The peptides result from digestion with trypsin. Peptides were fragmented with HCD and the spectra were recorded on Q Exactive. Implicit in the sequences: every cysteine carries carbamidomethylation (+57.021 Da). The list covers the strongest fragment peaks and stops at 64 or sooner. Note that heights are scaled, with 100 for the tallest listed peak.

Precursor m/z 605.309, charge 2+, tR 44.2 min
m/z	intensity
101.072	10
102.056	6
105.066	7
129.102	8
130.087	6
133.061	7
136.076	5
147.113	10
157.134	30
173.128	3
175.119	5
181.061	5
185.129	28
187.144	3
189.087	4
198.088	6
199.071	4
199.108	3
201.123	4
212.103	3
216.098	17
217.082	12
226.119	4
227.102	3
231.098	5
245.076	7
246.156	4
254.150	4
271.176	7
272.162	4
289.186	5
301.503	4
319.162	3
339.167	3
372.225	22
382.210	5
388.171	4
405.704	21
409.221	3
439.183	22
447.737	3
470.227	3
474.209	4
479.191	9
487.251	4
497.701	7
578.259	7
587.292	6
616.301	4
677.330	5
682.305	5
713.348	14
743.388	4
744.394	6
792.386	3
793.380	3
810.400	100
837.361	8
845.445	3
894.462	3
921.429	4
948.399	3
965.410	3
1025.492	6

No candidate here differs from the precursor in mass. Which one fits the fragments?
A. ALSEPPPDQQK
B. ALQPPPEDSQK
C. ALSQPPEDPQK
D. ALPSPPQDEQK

Option: C; peptide: ALSQPPEDPQK.

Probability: 99%
Peak annotations: 101.07 imm(Q), 102.06 imm(E), 129.10 y1-H2O, 130.09 y1-NH3, 147.11 y1, 157.13 a2, 173.13 int LS-CO, 185.13 b2, 198.09 int SQ-H2O, 199.11 int PE-CO, 201.12 int LS, 216.10 int SQ, 217.08 int ED-CO, 226.12 int QP, 227.10 int PE, 245.08 int ED, 254.15 b3-H2O, 272.16 b3, 372.23 y3, 382.21 b4-H2O, 405.70 y7(2+), 439.18 int PPED, 470.23 y4-NH3, 487.25 y4, 616.30 y5, 713.35 y6, 792.39 y7-H2O, 793.38 y7-NH3, 810.40 y7, 921.43 y8-NH3, 1025.49 y9